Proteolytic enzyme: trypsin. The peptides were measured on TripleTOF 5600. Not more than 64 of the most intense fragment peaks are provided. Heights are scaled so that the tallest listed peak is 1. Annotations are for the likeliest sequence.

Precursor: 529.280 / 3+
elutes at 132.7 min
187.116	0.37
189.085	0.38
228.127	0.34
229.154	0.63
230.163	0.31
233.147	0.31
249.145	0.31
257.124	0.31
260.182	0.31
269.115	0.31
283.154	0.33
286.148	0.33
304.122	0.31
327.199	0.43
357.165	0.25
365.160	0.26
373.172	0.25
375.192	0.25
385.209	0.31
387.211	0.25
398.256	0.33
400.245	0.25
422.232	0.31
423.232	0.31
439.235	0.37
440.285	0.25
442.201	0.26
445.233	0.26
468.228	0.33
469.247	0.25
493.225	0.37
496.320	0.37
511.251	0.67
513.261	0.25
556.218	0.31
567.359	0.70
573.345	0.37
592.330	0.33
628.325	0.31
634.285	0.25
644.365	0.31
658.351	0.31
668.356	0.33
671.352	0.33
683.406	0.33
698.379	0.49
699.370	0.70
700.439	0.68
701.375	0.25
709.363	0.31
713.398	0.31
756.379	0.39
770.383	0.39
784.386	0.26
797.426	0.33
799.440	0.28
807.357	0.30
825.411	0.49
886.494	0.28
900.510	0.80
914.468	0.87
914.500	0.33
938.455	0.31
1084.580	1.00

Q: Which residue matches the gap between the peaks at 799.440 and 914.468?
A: The difference is 115.028, which corresponds to aspartate (D), residue mass 115.027.

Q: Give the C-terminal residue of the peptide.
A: Lysine, symbol K.

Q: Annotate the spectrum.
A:
  496.320 y4
  567.359 y5 +A
  799.440 y7 +TM
  914.468 y8 +D
  1084.580 y10 +GL
  592.330 y11 2+ +V
  699.370 y13 2+ +DV
  189.085 b2 +TS

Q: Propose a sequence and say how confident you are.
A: TSDVVGLDTMAHVIK - very high